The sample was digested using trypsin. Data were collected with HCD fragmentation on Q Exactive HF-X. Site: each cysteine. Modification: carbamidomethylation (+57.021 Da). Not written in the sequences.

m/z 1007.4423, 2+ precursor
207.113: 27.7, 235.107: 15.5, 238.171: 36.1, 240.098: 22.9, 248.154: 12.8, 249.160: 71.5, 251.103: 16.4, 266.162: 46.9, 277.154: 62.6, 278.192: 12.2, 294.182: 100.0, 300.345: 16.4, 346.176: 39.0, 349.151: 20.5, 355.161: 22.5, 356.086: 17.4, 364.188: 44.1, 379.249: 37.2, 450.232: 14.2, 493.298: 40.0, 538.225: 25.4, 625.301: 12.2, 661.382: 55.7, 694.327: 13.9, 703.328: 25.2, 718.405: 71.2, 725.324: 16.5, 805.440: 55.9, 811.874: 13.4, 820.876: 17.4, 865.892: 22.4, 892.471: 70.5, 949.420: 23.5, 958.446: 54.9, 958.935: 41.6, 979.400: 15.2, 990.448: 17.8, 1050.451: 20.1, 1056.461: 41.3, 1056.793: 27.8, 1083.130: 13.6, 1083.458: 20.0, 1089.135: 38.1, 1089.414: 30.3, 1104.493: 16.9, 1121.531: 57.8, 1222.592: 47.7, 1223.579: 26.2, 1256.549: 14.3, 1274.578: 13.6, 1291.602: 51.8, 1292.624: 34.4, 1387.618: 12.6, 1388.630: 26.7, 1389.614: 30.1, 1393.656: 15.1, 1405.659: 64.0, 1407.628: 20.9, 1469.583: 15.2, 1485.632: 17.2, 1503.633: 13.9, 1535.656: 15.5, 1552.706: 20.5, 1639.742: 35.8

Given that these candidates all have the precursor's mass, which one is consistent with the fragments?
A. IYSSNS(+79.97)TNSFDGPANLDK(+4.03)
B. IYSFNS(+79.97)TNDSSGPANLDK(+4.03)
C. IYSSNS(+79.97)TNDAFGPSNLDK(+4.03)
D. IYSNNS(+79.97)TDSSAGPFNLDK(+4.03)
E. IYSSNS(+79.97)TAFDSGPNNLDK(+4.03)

IYSFNS(+79.97)TNDSSGPANLDK(+4.03), candidate B.

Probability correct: 0.95
Fragment matches:
SF-28 internal 207.113
SF internal 235.107
y2-18 248.154
a2 249.160
YS internal 251.103
y2 266.162
b2 277.154
b3-18 346.176
SFN internal 349.151
b3 364.188
y3 379.249
y4 493.298
b5 625.301
y6 661.382
b6-98 694.327
y14-98^2 703.328
y7 718.405
y8 805.440
y9 892.471
p-98^2 958.446
y11 1121.531
y12 1222.592
y13-98 1291.602
y14-98 1405.659
y14-18 1485.632
y14 1503.633
y15-98 1552.706
y16-98 1639.742